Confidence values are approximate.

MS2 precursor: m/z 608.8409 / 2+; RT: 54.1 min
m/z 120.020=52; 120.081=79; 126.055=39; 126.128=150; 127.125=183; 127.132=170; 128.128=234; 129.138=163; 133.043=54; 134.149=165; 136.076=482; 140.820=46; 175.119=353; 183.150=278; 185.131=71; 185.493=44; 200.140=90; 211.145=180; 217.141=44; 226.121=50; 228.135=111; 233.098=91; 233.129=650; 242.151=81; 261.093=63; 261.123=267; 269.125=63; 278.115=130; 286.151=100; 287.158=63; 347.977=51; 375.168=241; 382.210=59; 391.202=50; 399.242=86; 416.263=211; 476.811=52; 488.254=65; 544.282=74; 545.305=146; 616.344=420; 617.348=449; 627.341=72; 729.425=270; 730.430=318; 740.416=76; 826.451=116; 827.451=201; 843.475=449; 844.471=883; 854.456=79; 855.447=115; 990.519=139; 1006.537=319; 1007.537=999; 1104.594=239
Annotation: 175.12 [y1 +R], 416.26 [y3 +LQ], 545.31 [y4 +E], 616.34 [y5 +A], 729.43 [y6 +L], 843.48 [y7 +N], 1006.54 [y8 +Y], 211.15 [b2 +LP], 488.25 [b4 +YN], 286.15 [y2-NH3], 399.24 [y3-NH3], 826.45 [y7-NH3], 183.15 [a2], 375.17 [int(PYN)], 391.20 [int(YNL)], 136.08 [imm. Y]
Peptide: LPYNLAELQR (prob. 0.99)
Modified residues: none | Explained intensity: 35% | Source protein: Electrogenic aspartate/glutamate antiporter SLC25A12, mitochondrial (Slc25a12, Q8BH59) | Protein positions: 300-309 | Organism: Mus musculus | Residues whose order the peaks leave open: L1-P2, L8-Q9

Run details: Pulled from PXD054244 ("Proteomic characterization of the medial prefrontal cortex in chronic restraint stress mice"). This one is from Mus musculus. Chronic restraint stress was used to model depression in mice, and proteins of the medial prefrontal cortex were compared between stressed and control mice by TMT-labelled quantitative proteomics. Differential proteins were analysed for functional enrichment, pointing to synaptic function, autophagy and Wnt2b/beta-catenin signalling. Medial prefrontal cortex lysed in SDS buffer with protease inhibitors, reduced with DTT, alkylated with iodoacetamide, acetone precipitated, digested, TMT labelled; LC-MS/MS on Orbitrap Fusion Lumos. Conditions of this sample: material: medial prefrontal cortex. The proteins underwent trypsin digestion. The data come from Orbitrap Fusion Lumos.